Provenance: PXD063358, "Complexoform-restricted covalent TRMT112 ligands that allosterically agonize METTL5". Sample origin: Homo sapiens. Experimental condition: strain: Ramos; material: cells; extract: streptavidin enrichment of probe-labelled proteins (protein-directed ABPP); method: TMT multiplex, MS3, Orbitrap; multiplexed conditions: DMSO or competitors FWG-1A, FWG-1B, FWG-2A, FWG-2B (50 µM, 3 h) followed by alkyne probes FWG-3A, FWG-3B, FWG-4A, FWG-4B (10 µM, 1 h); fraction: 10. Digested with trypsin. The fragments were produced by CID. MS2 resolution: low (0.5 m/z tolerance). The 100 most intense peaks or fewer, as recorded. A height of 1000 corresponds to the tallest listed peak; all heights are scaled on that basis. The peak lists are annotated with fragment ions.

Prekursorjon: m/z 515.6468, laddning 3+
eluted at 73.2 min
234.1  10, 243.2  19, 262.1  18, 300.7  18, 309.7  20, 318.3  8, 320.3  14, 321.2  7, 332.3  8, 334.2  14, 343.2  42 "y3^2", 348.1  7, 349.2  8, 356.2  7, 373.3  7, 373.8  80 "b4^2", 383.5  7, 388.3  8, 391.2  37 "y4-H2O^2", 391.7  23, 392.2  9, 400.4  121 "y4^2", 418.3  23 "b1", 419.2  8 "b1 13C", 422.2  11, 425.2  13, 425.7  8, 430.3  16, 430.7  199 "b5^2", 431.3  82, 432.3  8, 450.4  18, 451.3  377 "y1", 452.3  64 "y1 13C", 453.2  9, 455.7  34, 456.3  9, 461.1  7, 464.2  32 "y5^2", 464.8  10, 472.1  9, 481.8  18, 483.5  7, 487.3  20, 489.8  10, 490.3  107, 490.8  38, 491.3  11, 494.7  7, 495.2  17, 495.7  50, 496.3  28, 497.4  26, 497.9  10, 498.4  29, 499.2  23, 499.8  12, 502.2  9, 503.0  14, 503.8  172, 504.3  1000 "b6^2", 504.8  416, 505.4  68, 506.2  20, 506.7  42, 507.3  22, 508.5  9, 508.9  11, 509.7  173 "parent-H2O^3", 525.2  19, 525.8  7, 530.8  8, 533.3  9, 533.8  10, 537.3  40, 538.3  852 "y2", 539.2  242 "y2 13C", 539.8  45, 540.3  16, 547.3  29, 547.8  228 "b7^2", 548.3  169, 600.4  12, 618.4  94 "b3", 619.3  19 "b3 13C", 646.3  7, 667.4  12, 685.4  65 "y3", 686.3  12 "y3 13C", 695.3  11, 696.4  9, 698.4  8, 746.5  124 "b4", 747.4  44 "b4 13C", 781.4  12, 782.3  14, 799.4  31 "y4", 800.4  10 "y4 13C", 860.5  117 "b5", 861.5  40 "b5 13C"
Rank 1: [TMTpro]-LSIQNFSK[TMTpro] (confidence 0.99)
Mods: a TMTpro tag on the N-terminus and a TMTpro tag on K8 | Calculated monoisotopic mass: 1543.9219 Da | Backbone bonds with an ion: 6 of 7 | Protein match: Retinoblastoma-associated protein (RB1, P06400) | Protein positions: 468-475 | Organism: Homo sapiens | Order not shown by the fragments: S2-I3